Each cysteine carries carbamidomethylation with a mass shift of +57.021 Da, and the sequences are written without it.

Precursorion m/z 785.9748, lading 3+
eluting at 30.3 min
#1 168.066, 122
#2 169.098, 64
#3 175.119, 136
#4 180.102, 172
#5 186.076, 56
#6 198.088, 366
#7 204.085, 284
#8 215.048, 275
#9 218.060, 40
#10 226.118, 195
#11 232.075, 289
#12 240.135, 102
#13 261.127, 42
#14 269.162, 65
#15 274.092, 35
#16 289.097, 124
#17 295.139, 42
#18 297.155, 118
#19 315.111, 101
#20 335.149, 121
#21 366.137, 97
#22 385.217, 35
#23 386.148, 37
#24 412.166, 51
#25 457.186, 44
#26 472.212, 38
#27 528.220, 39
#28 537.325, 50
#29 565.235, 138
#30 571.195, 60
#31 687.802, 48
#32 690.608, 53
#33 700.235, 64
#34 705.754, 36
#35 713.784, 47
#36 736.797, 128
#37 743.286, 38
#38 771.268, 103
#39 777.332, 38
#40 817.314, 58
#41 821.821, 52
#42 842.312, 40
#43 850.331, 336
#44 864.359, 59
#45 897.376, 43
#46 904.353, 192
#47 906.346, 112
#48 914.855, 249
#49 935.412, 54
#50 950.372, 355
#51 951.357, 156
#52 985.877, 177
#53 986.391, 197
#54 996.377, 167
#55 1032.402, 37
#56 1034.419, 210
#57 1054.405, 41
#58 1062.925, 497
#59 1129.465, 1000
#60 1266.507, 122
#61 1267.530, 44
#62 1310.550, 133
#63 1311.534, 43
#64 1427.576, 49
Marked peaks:
ion	m/z
y(1) +R	175.119
y(2) +C	335.149
y(3) +H	472.212
y(6) +GQC	817.314
y(7) +S	904.353
y(8) +Q	1032.402
y(9) +P	1129.465
y(9)(2+)	565.235
y(10) +H	1266.507
y(11)(2+) +C	713.784
y(13)(2+) +SE	821.821
y(14)(2+) +G	850.331
y(15)(2+) +E	914.855
y(16)(2+) +A	950.372
y(17)(2+) +A	985.877
y(18)(2+) +P	1034.419
y(19)(2+) +G	1062.925
b(2) +AC	232.075
b(3) +G	289.097
b(4) +P	386.148
b(5) +A	457.186
b(6) +A	528.220
y(15)-NH3(2+)	906.346
y(19)-NH3(2+)	1054.405
int(PA)	169.098
int(CG)	218.060
int(PQ)	226.118
int(PAA)	240.135
int(GPAA)	297.155
int(CGP)	315.111
Matches:
* ACGPAAEGSECHPQSGQCHCR: 0.99
Error: +1.2 ppm | Explained intensity: 61% | Taxon: Homo sapiens | Neutral mass: 2354.903 Da | Stretches of unproven order: A1-C2, S9-E10, G16-C18

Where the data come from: The sample material stems from Homo sapiens. Fragmentation: HCD.